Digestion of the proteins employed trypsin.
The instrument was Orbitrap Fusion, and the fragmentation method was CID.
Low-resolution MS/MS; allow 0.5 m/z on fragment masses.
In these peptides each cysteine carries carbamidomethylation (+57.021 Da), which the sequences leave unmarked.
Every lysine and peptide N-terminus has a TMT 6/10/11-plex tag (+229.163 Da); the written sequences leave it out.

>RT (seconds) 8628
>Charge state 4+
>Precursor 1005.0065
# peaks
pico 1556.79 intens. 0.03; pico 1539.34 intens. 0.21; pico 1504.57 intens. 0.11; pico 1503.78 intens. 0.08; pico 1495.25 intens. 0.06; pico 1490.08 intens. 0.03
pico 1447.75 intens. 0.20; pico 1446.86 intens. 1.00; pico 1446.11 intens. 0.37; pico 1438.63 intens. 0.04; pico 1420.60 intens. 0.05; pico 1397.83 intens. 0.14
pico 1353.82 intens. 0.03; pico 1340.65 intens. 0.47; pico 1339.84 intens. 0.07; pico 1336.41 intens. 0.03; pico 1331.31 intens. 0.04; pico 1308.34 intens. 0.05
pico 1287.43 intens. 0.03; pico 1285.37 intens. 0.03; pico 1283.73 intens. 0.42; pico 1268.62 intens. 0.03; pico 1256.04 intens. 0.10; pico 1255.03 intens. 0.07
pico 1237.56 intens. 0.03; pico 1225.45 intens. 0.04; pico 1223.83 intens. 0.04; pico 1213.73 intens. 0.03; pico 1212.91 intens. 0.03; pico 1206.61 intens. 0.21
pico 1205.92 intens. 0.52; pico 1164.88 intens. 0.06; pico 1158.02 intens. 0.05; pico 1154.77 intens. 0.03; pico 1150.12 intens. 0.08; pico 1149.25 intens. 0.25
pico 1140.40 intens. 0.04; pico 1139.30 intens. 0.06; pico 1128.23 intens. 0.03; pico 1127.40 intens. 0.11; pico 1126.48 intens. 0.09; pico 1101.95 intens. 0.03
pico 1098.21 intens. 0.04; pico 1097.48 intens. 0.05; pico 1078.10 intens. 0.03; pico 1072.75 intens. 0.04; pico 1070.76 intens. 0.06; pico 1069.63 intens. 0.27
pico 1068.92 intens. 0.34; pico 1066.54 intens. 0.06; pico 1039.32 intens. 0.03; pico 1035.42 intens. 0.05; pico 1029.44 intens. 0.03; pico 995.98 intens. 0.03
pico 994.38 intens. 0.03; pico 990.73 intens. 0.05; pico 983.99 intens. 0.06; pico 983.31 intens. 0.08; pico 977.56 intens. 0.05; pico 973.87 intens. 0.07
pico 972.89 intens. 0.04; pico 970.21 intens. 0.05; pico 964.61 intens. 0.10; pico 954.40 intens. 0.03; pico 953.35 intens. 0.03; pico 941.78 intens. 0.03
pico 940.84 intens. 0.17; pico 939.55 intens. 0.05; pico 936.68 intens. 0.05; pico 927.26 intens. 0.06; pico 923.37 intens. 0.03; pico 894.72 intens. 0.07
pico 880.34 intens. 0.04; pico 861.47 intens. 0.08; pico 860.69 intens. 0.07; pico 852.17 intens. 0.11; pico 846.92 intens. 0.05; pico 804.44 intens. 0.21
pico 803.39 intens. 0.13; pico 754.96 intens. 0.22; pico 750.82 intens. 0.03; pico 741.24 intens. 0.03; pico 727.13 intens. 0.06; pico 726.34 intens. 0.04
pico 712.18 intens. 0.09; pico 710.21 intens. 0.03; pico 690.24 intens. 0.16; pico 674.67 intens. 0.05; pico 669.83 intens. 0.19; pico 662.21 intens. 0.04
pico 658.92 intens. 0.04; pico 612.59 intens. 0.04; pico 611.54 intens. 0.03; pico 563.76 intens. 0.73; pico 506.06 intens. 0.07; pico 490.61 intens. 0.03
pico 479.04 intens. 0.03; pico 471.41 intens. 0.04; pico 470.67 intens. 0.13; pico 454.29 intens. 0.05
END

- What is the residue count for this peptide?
  Length: 34 residues.

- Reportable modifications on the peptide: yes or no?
  No, none.

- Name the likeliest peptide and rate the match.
  DAGGCLHADPDLGVLCPTGCQLQEALLQQERPIR (confident)

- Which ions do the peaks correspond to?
  b7^2: 470.67
b9^2: 563.76
b11^2: 669.83
b5: 690.24
b13^2: 754.96
b6: 803.39
b14^2 or y20^3: 804.44
y25^3: 964.61
y18^2 or b19^2: 1068.92
b9: 1126.48
y19^2: 1149.25
y20^2: 1205.92
y10-NH3 or b10-NH3: 1206.61
y22^2: 1283.73
y23^2: 1340.65
b24^2 or y24^2: 1397.83
y25^2: 1446.11
y26^2: 1503.78
y27^2: 1539.34

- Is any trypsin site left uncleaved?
  The peptide contains none.

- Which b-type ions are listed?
  b5, b6, b7, b9, b11 and b13.

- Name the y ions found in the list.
  y19, y20, y22, y23, y25, y26 and y27.